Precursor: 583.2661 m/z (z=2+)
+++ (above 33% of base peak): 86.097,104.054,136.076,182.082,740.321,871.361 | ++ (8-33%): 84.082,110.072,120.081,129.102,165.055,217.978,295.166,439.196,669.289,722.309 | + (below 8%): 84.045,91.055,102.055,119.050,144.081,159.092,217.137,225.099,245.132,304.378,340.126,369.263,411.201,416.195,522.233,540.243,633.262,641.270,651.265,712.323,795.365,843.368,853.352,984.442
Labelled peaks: y1 at 182.082, y2 at 295.166, b2 at 225.099, b3 at 340.126, b4 at 439.196, b5 at 540.243, b6 at 669.289, b7 at 740.321, b8 at 871.361, b9 at 984.442, b5-H2O at 522.233, b7-H2O at 722.309, b8-H2O at 853.352, a4 at 411.201, a7 at 712.323, a8 at 843.368, int. ML-CO at 217.137, int. ML at 245.132, Imm-E-H2O at 84.045, Imm-L/I at 86.097, Imm-E at 102.055, Imm-M at 104.054, Imm-H at 110.072, Imm-Y at 136.076
First choice: HSDVTEAMLY, probability 0.99
Formula: C50H76N12O18S; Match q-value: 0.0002; From protein: Polyadenylate-binding protein 4 (PABPC4, Q13310); Measured neutral mass: 1164.518 Da

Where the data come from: The sample is from Homo sapiens. Experimental condition: extract: MHC class I immunoprecipitated peptides. Undigested sample; no protease applied. The instrument was orbitrap.